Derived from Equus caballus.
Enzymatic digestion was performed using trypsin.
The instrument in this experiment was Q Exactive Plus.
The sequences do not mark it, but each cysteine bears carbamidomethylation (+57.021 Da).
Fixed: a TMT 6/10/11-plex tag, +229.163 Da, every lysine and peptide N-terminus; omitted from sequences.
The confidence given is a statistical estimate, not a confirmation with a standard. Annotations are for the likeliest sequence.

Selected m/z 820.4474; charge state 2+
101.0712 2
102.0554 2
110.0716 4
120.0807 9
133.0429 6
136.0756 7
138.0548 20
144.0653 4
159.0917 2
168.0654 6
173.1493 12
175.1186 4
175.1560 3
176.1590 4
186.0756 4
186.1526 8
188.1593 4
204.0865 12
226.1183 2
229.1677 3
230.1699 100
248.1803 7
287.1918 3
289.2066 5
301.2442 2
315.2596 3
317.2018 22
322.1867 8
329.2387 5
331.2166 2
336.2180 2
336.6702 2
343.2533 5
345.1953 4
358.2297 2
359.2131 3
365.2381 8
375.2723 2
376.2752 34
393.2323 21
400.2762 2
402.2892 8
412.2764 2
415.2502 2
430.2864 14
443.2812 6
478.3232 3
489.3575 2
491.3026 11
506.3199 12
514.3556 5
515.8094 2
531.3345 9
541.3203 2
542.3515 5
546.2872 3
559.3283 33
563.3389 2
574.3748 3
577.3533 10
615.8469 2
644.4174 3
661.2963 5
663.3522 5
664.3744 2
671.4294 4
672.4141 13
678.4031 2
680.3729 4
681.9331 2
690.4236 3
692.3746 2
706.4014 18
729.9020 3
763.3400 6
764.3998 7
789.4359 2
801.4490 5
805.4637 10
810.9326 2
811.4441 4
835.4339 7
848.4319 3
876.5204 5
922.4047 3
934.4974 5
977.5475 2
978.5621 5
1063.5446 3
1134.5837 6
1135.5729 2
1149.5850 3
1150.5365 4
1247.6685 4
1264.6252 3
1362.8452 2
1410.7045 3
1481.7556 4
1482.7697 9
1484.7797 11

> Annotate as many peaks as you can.
102.0554 -> imm(E); 136.0756 -> imm(Y); 230.1699 -> tag ion; 365.2381 -> a1; 376.2752 -> y1; 393.2323 -> b1; 478.3232 -> a2; 491.3026 -> y2; 506.3199 -> b2; 577.3533 -> b3; 663.3522 -> y4; 678.4031 -> a4; 706.4014 -> b4; 764.3998 -> y5; 805.4637 -> b5; 811.4441 -> precursor-H2O 2+; 835.4339 -> y6; 934.4974 -> y7; 977.5475 -> b7; 1063.5446 -> y8; 1134.5837 -> y9; 1149.5850 -> b9; 1247.6685 -> y10; 1264.6252 -> b10

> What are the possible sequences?
YLAEVATGDN(deam)K
Confidence: very likely, 90%

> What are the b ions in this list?
b1, b2, b3, b4, b5, b7, b9 and b10.

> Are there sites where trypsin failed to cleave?
None present.

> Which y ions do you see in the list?
y1, y2, y4, y5, y6, y7, y8, y9 and y10.

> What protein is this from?
Palmitoyltransferase (SFN, F7CIM1), residues 368 to 378 (other genes whose proteins hold it: 2).